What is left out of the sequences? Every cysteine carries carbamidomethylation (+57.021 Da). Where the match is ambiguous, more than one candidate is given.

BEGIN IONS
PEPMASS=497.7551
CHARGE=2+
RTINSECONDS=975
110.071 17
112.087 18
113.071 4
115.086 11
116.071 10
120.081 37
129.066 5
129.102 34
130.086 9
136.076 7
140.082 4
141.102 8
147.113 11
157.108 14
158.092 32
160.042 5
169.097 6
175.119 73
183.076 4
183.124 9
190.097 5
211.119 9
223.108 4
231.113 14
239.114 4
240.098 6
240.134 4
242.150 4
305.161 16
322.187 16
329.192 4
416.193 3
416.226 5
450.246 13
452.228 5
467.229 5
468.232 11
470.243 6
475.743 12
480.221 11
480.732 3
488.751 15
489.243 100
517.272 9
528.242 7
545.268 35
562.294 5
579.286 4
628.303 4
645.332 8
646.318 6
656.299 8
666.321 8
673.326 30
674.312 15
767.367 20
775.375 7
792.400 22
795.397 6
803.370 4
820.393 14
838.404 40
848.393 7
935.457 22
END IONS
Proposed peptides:
* RATSEQFR: secure, 99%
Mods: none
Formula: C41H67N15O14
Intensity explained: 64%
Bonds covered: 7 of 7
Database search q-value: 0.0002
Residues the ladder does not order: none
Assignments: {"imm. R-NH3": 112.087, "imm. F": 120.081, "y1-H2O": 157.108, "y1-NH3": 158.092, "y1": 175.119, "b2-NH3": 211.119, "y2-NH3": 305.161, "y2": 322.187, "b3": 329.192, "b4": 416.226, "y3": 450.246, "precursor-H2O(2+)": 488.751, "precursor-NH3(2+)": 489.243, "a5": 517.272, "b5-NH3": 528.242, "b5": 545.268, "y4": 579.286, "a6": 645.332, "b6-NH3": 656.299, "y5": 666.321, "b6": 673.326, "y6": 767.367, "a7": 792.400, "b7-NH3": 803.370, "b7": 820.393, "y7": 838.404}

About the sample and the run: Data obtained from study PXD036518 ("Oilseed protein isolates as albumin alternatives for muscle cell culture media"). Conditions of this sample: organism: Brassica napus; material: rapeseed protein isolate; extract: alkaline extraction, acid precipitation, soluble at pH 7.2, ultrafiltration 3 kDa. Proteolysis: trypsin. Acquired on Orbitrap Exploris 480 with HCD.